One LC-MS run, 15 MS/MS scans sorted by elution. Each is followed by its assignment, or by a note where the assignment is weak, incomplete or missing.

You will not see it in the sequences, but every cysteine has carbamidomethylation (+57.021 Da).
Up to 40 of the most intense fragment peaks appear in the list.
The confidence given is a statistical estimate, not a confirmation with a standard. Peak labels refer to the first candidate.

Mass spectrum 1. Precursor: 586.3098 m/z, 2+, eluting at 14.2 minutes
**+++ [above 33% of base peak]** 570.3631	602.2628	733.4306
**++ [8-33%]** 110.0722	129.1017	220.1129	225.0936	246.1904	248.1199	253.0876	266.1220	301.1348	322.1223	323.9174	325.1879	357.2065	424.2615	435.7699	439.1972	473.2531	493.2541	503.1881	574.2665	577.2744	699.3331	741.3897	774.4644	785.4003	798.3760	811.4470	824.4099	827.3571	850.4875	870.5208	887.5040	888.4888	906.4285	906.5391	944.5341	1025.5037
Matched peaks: y5 = 570.3631; y6 +Y = 733.4306; y8^2 +DH = 493.2541; b4 = 439.1972; b5 +Y = 602.2628; b7 +PV = 798.3760; b9 +QV = 1025.5037; y1-H2O = 129.1017; y3-NH3 = 357.2065; a5 = 574.2665; PVQ internal = 325.1879; SDHY internal = 503.1881; immonium H = 110.0722
Proposed sequence: VSDHYPVQVK, near certain
Modified residues: none
Monoisotopic mass: 1170.6033 Da
Bond coverage: 5 of 9
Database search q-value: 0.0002
Measured neutral mass: 1170.605 Da
Order not shown by the fragments: V1-S2, D3-H4, P6-V7, Q8-V9

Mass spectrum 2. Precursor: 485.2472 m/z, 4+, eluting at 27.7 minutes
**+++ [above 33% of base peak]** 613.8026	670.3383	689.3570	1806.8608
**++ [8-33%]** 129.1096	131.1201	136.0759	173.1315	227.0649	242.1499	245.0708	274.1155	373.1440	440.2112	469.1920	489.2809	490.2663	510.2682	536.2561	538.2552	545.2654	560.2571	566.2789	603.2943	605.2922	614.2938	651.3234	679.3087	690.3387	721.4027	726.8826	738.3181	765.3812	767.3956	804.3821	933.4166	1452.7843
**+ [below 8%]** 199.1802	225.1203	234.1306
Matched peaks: y4 = 489.2809; y6 +AE = 689.3570; y7 +D = 804.3821; y8 +E = 933.4166; y9^2 +R = 545.2654; y10^2 +H = 613.8026; y11^2 +L = 670.3383; y12^2 +I = 726.8826; y14^3 +DE = 566.2789; b2 +LQ = 242.1499; y9-H2O^2 = 536.2561; y10-NH3^2 = 605.2922; y15-H2O = 1806.8608; b2-NH3 = 225.1203; b4-NH3 = 469.1920
Proposed sequence: LQDEILHREDAESNLR, near certain
Modified residues: none
Monoisotopic mass: 1936.9603 Da
Bond coverage: 9 of 15
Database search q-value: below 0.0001
Measured neutral mass: 1936.960 Da
Order not shown by the fragments: L1-Q2, D3-E4, A11-E12, S13-R16

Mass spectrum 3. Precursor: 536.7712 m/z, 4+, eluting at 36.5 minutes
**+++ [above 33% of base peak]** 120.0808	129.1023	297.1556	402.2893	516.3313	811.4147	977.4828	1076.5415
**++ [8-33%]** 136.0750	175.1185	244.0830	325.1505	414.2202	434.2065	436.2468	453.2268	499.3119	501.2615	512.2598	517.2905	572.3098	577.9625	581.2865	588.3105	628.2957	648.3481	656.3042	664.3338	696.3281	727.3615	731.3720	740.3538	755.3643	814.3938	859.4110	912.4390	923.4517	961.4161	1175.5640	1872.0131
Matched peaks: y1 +R = 175.1185; y3 +VK = 402.2893; y4 +N = 516.3313; y8 = 977.4828; y9 +V = 1076.5415; y10^2 +V = 588.3105; y15^3 = 577.9625; y7-NH3 = 859.4110; b4-NH3 = 325.1505; b9-H2O = 814.3938; b15-H2O^2 = 740.3538; b18-H2O^2 = 912.4390; FQHV internal = 512.2598; immonium F = 120.0808
Proposed sequence: QGGVASGFQHVVTNDMNVKR, very likely
Modified residues: none
Monoisotopic mass: 2143.0593 Da
Bond coverage: 7 of 19
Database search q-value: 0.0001
Measured neutral mass: 2143.056 Da
Order not shown by the fragments: Q1-A5, S6-H10, T13-M16, V18-K19

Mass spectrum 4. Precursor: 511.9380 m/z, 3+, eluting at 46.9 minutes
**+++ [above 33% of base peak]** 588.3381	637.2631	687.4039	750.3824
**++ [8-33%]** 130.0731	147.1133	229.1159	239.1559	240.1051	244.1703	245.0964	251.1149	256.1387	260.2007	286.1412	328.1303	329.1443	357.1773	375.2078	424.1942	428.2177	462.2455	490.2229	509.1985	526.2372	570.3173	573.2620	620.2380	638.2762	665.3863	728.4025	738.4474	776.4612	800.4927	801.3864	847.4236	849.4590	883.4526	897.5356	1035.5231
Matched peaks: y1 +K = 147.1133; y2 +I = 260.2007; y5 +EQA = 588.3381; y6 +V = 687.4039; y7 +L = 800.4927; y8 +P = 897.5356; b2 +M(+15.99)P = 245.0964; b4 +TY = 509.1985; b5 +Q = 637.2631; y5-H2O = 570.3173; b3-H2O = 328.1303; b5-NH3 = 620.2380; EQA internal = 329.1443; VEQ internal = 357.1773; VEQA internal = 428.2177
Proposed sequence: M(+15.99)PTYQPLVEQAIK, near certain
Modified residues: oxidation on M1
Monoisotopic mass: 1532.7909 Da
Bond coverage: 8 of 12
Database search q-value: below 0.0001
Measured neutral mass: 1532.792 Da
Order not shown by the fragments: M1-P2, T3-Y4, E9-A11

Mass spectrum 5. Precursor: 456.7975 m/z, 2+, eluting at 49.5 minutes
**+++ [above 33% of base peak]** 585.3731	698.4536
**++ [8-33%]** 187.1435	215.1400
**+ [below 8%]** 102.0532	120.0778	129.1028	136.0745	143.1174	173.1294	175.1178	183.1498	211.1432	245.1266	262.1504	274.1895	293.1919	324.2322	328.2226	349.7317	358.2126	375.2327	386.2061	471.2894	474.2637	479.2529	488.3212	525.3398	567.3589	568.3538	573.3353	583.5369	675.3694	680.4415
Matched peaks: y1 +R = 175.1178; y2 +S = 262.1504; y3 +I = 375.2327; y4 +L = 488.3212; y5 +P = 585.3731; y5^2 = 293.1919; y6 +I = 698.4536; y6^2 = 349.7317; b2 +TI = 215.1400; b3 +I = 328.2226; y2-NH3 = 245.1266; y3-NH3 = 358.2126; y4-NH3 = 471.2894; y5-H2O = 567.3589; y5-NH3 = 568.3538; y6-H2O = 680.4415; a2 = 187.1435; IP-CO internal = 183.1498; IP internal = 211.1432
Proposed sequence: TIIPLISR, near certain
Modified residues: none
Monoisotopic mass: 911.5804 Da
Bond coverage: 6 of 7
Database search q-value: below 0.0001
Measured neutral mass: 911.580 Da
Order not shown by the fragments: T1-I2

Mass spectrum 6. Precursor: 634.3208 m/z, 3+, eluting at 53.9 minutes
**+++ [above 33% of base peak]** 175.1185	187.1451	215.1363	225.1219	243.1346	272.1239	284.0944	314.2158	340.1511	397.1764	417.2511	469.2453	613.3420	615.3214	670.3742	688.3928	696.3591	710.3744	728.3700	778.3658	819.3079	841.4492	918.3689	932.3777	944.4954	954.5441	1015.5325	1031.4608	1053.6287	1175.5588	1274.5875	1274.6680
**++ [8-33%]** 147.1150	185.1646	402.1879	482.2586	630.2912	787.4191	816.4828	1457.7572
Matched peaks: y1 +K = 147.1150; y6 = 710.3744; y8 +AY = 944.4954; y9 +A = 1015.5325; y10 +C = 1175.5588; b2 +IE = 243.1346; b2-H2O = 225.1219; b4-H2O = 397.1764; a2 = 215.1363
Proposed sequence: IEGDVIVCAAYSHELPK, very likely
Modified residues: only the fixed ones
Monoisotopic mass: 1899.9400 Da
Bond coverage: 6 of 16
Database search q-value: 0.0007
Measured neutral mass: 1899.941 Da
Order not shown by the fragments: I1-E2, G3-V7, A10-Y11, S12-P16

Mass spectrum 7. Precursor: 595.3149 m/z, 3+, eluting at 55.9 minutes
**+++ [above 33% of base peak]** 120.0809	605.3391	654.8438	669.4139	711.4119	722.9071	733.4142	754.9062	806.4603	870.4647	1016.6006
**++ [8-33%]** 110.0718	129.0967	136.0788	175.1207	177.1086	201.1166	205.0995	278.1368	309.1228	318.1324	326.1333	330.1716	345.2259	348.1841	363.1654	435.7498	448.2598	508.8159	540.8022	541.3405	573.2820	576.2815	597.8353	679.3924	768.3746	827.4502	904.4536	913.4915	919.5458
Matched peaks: y1 +R = 175.1207; y3 +VA = 345.2259; y5 +IM(+15.99) = 605.3391; y6 +Q = 733.4142; y7 +H = 870.4647; y9^2 +PL = 540.8022; y10^2 +N = 597.8353; y11^2 +N = 654.8438; y13^2 +SL = 754.9062; b4 = 363.1654; y7-CH4SO = 806.4603; y8-CH4SO = 919.5458; y9-CH4SO = 1016.6006; y13-CH4SO^2 = 722.9071; GF internal = 205.0995; immonium H = 110.0718; immonium F = 120.0809
Proposed sequence: AGFSLNNPLHQIM(+15.99)VAR, near certain
Modified residues: oxidation on M13
Monoisotopic mass: 1782.9199 Da
Bond coverage: 10 of 15
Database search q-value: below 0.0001
Measured neutral mass: 1782.923 Da
Order not shown by the fragments: A1-F3, P8-L9, I12-M13, V14-A15

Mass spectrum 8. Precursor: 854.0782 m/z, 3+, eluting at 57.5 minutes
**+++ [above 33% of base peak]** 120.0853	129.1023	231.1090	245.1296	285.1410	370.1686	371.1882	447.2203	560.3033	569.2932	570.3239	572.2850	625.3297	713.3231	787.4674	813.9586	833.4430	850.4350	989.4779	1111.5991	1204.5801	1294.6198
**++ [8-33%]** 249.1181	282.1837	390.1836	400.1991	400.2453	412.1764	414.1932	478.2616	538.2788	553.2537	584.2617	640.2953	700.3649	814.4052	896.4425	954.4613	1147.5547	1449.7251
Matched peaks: y4 = 447.2203; y5 +I = 560.3033; y9 = 989.4779; y11 +SA = 1147.5547; y12 +G = 1204.5801; b8 = 850.4350; y1-H2O = 129.1023; y19-H2O^2 = 896.4425
Proposed sequence: ISQATYSVGGFSASGSADNSIIGNEK, toss-up
Measured neutral mass: 2559.213 Da

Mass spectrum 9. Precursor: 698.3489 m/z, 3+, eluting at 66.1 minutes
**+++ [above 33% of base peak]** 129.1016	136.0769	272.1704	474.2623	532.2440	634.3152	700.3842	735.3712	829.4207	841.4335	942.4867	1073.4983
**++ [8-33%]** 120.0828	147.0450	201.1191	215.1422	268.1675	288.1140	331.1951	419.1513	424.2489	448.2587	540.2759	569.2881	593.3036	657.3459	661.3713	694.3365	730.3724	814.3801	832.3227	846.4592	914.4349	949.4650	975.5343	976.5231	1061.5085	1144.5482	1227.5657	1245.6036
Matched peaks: y4 = 448.2587; y6 +DA = 634.3152; y7 +T = 735.3712; b6 = 700.3842; b7 +E = 829.4207; b9 +ED = 1073.4983; b10 +A = 1144.5482; b11 +T = 1245.6036; b13^2 +IT = 730.3724; b5-H2O = 569.2881; b11-H2O = 1227.5657; b15-H2O^2 = 814.3801
Proposed sequence: KITEDLEEDATITDAMIKG, very likely
Modified residues: none
Monoisotopic mass: 2092.0246 Da
Bond coverage: 8 of 18
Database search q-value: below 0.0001
Measured neutral mass: 2092.025 Da
Order not shown by the fragments: K1-L6, E8-D9, D14-A15, M16-G19

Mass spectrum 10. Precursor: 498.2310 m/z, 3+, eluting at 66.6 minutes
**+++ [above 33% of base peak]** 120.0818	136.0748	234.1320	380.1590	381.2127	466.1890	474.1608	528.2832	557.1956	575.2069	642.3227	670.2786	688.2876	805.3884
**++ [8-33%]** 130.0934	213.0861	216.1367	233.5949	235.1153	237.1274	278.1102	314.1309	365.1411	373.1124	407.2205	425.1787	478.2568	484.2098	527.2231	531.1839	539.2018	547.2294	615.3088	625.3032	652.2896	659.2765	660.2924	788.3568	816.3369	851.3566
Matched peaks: y3 +FSK = 381.2127; y4 +F = 528.2832; y5 +N = 642.3227; y6 +Y = 805.3884; b3 +TPD = 314.1309; b4 +C = 474.1608; b5 +T = 575.2069; b6 +L = 688.2876; b7 +Y = 851.3566; y2-H2O = 216.1367; y5-NH3 = 625.3032; y6-NH3 = 788.3568; b5-H2O = 557.1956; b6-H2O = 670.2786; PD internal = 213.0861; YN internal = 278.1102; YNF internal = 425.1787; immonium F = 120.0818; immonium Y = 136.0748
Proposed sequence: TPDCTLYNFFSK, very likely
Modified residues: only the fixed ones
Monoisotopic mass: 1491.6704 Da
Bond coverage: 7 of 11
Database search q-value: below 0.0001
Measured neutral mass: 1491.671 Da
Order not shown by the fragments: T1-D3, F10-K12

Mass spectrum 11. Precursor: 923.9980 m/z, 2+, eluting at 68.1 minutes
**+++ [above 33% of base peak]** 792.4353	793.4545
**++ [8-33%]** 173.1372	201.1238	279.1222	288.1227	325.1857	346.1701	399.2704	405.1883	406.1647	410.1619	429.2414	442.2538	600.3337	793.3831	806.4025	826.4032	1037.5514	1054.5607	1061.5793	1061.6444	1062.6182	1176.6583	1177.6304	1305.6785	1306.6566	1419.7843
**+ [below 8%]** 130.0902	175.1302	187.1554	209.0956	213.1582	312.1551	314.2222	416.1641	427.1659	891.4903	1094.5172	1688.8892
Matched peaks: y6 = 792.4353; y7 +V = 891.4903; y10 +DGL = 1176.6583; y11 +E = 1305.6785; b2 +SI = 201.1238; b4 +LD = 429.2414; b10-H2O = 1037.5514; VPQ internal = 325.1857
Proposed sequence: SILDLEDGLVPQTYKR, very likely
Modified residues: none
Monoisotopic mass: 1845.9836 Da
Bond coverage: 6 of 15
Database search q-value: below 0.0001
Measured neutral mass: 1845.981 Da
Order not shown by the fragments: S1-I2, L3-D4, D7-L9, P11-R16

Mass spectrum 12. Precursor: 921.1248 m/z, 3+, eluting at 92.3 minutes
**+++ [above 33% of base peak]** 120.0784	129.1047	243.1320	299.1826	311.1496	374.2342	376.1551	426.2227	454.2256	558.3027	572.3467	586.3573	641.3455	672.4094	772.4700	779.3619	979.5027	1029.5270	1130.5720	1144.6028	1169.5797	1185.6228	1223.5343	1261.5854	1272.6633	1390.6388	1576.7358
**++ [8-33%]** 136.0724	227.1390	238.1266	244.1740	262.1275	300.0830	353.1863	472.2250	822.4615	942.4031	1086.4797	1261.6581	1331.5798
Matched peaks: y3 +LNK = 374.2342; y10 = 1185.6228; y11 +S = 1272.6633; b10 = 1130.5720; b11 +M = 1261.5854; b12 +E = 1390.6388; b14 +VS = 1576.7358; b2-NH3^2 = 120.0784; b5-H2O = 641.3455; PNEL internal = 454.2256
Proposed sequence: RVFQQLAGDDMEVSPNELMNILNK, very likely
Modified residues: none
Monoisotopic mass: 2760.3575 Da
Bond coverage: 6 of 23
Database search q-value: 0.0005
Measured neutral mass: 2760.353 Da
Order not shown by the fragments: R1-D10, P15-I21, L22-K24

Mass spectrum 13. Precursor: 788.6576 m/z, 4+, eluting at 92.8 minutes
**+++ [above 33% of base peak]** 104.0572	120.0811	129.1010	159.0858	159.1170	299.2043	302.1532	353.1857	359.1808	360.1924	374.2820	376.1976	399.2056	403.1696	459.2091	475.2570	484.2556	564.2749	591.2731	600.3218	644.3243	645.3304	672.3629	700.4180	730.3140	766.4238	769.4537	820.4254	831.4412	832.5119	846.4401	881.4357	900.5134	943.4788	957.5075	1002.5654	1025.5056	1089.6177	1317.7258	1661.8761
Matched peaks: y3 +KVK = 374.2820; y9 = 1002.5654; y10 +S = 1089.6177; y12 +DL = 1317.7258; y16 = 1661.8761; y16^2 = 831.4412; b3 +LKG = 299.2043; b7 = 769.4537; b9 +MG = 957.5075; y1-H2O = 129.1010; TEEV internal = 459.2091; immonium F = 120.0811
Proposed sequence: LKGILEDMGVTDAFGDTADLSGLTEEVKVK, very likely
Modified residues: none
Monoisotopic mass: 3150.6006 Da
Bond coverage: 8 of 29
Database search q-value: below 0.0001
Measured neutral mass: 3150.601 Da
Order not shown by the fragments: L1-G3, I4-D7, M8-G9, V10-F14, G15-A18, D19-L20, G22-V27, K28-K30

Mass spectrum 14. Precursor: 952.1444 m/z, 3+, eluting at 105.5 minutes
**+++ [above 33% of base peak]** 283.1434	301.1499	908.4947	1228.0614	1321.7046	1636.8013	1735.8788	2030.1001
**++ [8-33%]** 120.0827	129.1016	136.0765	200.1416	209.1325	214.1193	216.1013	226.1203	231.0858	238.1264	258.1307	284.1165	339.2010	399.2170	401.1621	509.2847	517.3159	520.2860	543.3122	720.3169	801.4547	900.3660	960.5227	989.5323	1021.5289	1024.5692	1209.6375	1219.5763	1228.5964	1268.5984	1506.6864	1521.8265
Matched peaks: y7 = 908.4947; y10 +WNI = 1321.7046; y13 +DAE = 1636.8013; y14 +V = 1735.8788; y16^2 +AI = 960.5227; b2 +VN = 214.1193; b3 +S = 301.1499; y1-H2O = 129.1016; y20-NH3^2 = 1219.5763; b3-H2O = 283.1434; immonium Y = 136.0765
Proposed sequence: VNSVEDYQAIVDAEWNILYDKLEK, very likely
Modified residues: none
Monoisotopic mass: 2853.4073 Da
Bond coverage: 7 of 23
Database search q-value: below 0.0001
Measured neutral mass: 2853.411 Da
Order not shown by the fragments: V1-N2, V4-Q8, A9-I10, D12-E14, W15-I17, L18-K24

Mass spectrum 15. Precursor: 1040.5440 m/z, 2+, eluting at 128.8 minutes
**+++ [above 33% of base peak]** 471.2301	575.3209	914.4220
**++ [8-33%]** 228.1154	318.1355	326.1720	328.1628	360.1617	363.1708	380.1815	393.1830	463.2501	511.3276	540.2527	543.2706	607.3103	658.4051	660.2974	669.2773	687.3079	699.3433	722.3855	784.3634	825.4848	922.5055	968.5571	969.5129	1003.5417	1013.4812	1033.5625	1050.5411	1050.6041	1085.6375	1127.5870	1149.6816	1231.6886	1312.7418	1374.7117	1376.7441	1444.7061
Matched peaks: y5 = 575.3209; y6 +F = 722.3855; y8 +SL = 922.5055; y12 = 1376.7441; y5-CH4SO = 511.3276; y10-CH4SO = 1085.6375; b8-NH3 = 914.4220; b9-NH3 = 1013.4812
Proposed sequence: CILTSENLVQSLFPM(+15.99)LAK, toss-up
Measured neutral mass: 2079.073 Da

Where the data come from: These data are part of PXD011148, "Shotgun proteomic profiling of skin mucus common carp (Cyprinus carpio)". Source species: Cyprinus carpio. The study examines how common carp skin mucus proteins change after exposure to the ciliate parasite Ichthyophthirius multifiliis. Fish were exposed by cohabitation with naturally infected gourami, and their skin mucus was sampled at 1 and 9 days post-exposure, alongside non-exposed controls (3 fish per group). Conditions of this sample: material: skin mucus; treatment: Ichthyophthirius multifiliis exposure by cohabitation; time: 1 day post-exposure; group: exposed 1 day. Digestion protease: trypsin. MS/MS acquired on TripleTOF 5600.